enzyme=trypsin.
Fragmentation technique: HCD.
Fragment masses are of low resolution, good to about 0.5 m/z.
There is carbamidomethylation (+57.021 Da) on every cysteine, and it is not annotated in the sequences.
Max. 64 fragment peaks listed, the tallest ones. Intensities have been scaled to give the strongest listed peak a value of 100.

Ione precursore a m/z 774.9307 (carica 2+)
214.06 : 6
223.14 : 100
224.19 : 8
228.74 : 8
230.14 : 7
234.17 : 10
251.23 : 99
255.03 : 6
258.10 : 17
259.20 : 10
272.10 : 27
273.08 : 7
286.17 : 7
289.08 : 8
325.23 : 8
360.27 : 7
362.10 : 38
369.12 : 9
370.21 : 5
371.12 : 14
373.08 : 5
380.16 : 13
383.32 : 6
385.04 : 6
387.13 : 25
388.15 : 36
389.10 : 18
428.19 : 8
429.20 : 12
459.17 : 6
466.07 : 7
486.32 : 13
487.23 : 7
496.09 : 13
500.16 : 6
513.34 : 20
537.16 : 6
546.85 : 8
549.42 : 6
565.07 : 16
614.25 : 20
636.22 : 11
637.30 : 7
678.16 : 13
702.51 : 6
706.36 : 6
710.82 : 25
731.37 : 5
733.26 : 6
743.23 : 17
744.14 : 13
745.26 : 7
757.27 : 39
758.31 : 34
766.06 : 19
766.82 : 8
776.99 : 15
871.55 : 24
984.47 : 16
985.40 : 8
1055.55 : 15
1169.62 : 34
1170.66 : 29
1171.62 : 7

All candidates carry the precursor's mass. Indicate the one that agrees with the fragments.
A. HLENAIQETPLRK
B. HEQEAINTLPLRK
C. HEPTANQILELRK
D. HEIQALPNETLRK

Option A, HLENAIQETPLRK. b and y ions matched in the spectrum: 12 for A, 2 for B, 2 for C and 4 for D.

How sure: near certain, 99%
Annotation:
mz,ion
223.14,a2
251.23,b2
286.17,y2-NH3
362.10,b3-H2O
380.16,b3
466.07,a4
513.34,y4
537.16,a5
565.07,b5
614.25,y5
678.16,b6
706.36,y12^2
743.23,y6
766.06,prec-H2O^2
871.55,y7
984.47,y8
985.40,y8 isotope
1055.55,y9
1169.62,y10
1170.66,y10 isotope